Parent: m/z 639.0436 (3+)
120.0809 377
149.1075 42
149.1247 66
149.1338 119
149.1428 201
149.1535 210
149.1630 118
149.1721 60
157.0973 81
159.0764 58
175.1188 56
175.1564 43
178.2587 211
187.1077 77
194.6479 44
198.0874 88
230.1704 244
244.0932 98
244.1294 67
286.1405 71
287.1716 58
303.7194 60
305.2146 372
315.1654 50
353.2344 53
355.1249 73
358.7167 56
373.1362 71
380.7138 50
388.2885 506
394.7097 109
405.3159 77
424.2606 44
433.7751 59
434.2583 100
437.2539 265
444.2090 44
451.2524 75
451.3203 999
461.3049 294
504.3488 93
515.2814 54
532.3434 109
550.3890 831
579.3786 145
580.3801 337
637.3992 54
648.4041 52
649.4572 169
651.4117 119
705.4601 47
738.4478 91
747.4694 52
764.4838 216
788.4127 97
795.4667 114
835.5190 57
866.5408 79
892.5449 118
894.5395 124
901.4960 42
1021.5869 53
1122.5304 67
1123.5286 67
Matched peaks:
451.3203  y1
550.3890  y2
649.4572  y3
764.4838  y4
835.5190  y5
892.5449  y6
1021.5869  y7
580.3801  b2
651.4117  b3
738.4478  b4
795.4667  b5
894.5395  b6
866.5408  a6
157.0973  int GV
159.0764  int AS
244.0932  int GAD
244.1294  int SGV
286.1405  int GVE
315.1654  int ASGV
373.1362  int EGAD
504.3488  int K(+304.21)A
648.4041  int K(+304.21)ASG
120.0809  imm F
305.2146  cleaved tag
Ranking: {"FK(+304.21)ASGVEGADVVK(+304.21)": "99%"}
Modifications: a TMTpro tag on K2 and a TMTpro tag on K13; Calculated monoisotopic mass: 1914.1072 Da; Backbone bonds with an ion: 11 of 12; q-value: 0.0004; Protein match: Hexokinase-1 (Hk1, P17710); Residues: 231-243; Taxon: Mus musculus; Precursor neutral mass: 1914.109 Da

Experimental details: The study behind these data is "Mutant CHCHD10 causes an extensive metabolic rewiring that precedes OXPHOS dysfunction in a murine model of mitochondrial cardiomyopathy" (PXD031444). The biological material was derived from Mus musculus. Recorded for this sample: material: heart. Peptides were generated by digestion with trypsin. The peptide ions were fragmented by HCD; the mass spectrometer was Orbitrap Fusion Lumos.